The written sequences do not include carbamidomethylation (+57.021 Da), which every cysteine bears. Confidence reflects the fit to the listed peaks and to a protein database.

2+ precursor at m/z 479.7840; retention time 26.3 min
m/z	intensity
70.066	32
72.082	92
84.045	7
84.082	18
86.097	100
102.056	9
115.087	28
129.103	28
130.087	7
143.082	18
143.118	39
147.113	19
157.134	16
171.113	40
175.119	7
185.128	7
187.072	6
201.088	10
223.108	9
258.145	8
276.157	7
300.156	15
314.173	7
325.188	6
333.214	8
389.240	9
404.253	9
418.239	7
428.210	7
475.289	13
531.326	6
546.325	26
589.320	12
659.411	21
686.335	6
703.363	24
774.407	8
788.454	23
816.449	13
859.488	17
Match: VAELAAASVK, probability 0.99
Mods: none
Formula: C42H75N11O14
Calculated mass: 957.5495 Da
Precursor error: +4.1 ppm
Explained intensity: 72%
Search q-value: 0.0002
Observed mass: 957.553 Da
Ions assigned: 72.082 (Imm-V); 84.045 (Imm-E-H2O); 84.082 (Imm-K-NH3); 86.097 (Imm-L/I); 102.056 (Imm-E); 129.103 (y1-H2O+); 130.087 (y1-NH3+); 143.118 (a2+); 147.113 (y1+); 157.134 (internal LA-CO); 171.113 (b2+); 185.128 (internal LA); 201.088 (internal AE); 258.145 (internal ASV); 300.156 (b3+); 314.173 (internal AEL); 333.214 (y3+); 404.253 (y4+); 475.289 (y5+); 546.325 (y6+); 659.411 (y7+); 788.454 (y8+); 859.488 (y9+)
Likely co-fragmented peptide: AALNAELEK [z=2] - 143.082 (b2+); 276.157 (y2+); 389.240 (y3+); 589.320 (y5+); 703.363 (y6+); 816.449 (y7+)

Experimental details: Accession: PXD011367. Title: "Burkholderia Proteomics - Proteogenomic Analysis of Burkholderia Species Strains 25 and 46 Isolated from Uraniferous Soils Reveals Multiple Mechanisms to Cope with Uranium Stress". In terms of species, the sample is from Burkholderia sp. H5.7(2011). Experimental condition: strain: SRS-46; genome: SAMN08567954; material: cells; treatment: untreated (no uranium); dose: 0 µM uranium; time: 1 day; medium: 4 M medium with 0.04% yeast extract. Protein digestion was performed with trypsin. Measured on Q Exactive.